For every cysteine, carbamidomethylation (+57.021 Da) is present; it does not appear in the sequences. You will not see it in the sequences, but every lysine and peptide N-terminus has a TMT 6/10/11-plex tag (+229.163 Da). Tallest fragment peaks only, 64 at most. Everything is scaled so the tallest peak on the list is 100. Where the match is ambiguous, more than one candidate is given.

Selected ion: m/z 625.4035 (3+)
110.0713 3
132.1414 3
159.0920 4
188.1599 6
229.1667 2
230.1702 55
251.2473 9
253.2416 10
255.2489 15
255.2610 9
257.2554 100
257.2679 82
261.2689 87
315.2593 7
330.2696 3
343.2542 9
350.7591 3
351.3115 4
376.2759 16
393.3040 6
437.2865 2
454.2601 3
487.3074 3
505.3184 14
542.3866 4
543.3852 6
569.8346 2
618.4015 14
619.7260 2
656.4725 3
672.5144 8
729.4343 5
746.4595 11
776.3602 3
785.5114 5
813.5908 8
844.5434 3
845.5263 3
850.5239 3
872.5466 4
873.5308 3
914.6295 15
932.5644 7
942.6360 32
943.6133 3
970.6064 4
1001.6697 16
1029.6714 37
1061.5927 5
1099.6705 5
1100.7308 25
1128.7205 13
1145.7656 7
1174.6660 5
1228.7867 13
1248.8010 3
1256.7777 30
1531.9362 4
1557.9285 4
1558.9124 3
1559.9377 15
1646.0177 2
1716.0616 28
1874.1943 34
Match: LKLESVQLEK
Estimated probability: 99%
Could also be: none found
Modified residues: only the fixed ones | Molecular formula: C77[13C]12H155N16[15N]3O23 | Precursor mass error: +1.6 ppm | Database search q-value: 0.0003 | Protein match: VWFD domain-containing protein (A0A3Q2DNR5) | Position in protein: 53-62 | Species: Cyprinodon variegatus | Measured neutral mass: 1873.189 Da | Stretches of unproven order: none
Fragment matches: 230.1702 -> whole tag, 315.2593 -> a1, 343.2542 -> b1, 350.7591 -> b2++, 376.2759 -> y1, 487.3074 -> y2-H2O, 505.3184 -> y2, 618.4015 -> y3, 619.7260 -> p-NH3+++, 672.5144 -> a2, 729.4343 -> y4-NH3, 746.4595 -> y4, 813.5908 -> b3, 845.5263 -> y5, 932.5644 -> y6, 942.6360 -> b4, 1001.6697 -> a5, 1029.6714 -> b5, 1061.5927 -> y7, 1128.7205 -> b6, 1174.6660 -> y8, 1256.7777 -> b7, 1531.9362 -> y9, 1874.1943 -> p

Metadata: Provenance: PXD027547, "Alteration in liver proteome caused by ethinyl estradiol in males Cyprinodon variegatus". In terms of species, the sample is from Cyprinodon variegatus. Sample details: run type: fraction series; material: liver; sex: male; TMT mix: 5 ethinyl estradiol 100 ng/L pools and 5 solvent control (DMSO) pools; time: 7 days exposure. The enzyme used for digestion was trypsin. The mass spectrometer was LTQ Orbitrap Elite.